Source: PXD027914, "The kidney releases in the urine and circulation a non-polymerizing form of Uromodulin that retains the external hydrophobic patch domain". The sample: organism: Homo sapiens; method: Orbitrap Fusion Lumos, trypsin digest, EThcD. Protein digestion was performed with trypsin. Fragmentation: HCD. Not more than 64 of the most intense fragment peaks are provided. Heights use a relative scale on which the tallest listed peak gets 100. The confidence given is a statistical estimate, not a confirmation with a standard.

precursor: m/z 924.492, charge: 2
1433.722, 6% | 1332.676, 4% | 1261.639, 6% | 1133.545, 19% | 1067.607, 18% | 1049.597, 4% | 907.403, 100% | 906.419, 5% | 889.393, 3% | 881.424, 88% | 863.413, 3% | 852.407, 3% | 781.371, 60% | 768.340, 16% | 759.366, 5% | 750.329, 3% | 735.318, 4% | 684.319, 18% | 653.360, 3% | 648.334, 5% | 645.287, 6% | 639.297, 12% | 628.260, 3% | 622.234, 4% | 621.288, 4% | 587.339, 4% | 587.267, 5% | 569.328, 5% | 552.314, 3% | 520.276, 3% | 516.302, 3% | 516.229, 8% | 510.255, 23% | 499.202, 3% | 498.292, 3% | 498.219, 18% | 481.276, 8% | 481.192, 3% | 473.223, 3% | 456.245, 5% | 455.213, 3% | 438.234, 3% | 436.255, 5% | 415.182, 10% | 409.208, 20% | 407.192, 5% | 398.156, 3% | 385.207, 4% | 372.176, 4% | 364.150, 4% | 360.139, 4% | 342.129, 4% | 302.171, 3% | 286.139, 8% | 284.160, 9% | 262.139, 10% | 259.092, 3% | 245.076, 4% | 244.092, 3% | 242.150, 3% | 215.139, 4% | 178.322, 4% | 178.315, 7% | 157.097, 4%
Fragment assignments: 587.267 y5, 684.319 y6 +P, 781.371 y7 +P, 852.407 y8 +A, 1133.545 y11 +PPS, 1261.639 y12 +K, 1332.676 y13 +A, 1433.722 y14 +T, 215.139 b2 +IT, 302.171 b3 +S, 516.302 b5 +LT, 587.339 b6 +A, 1067.607 b11, 244.092 y2-H2O, 245.076 y2-NH3, 284.160 b3-H2O, 498.292 b5-H2O, 569.328 b6-H2O, 1049.597 b11-H2O, 407.192 int. PPPD, 520.276 int. PPPDI, 648.334 int. PPPDIQ
Putative peptide: ITSLTAKPPSAPPPDIQD (uncertain); or ITSLTAKPPSAPPPDLQD (uncertain)
Mass alone cannot separate the I and L versions.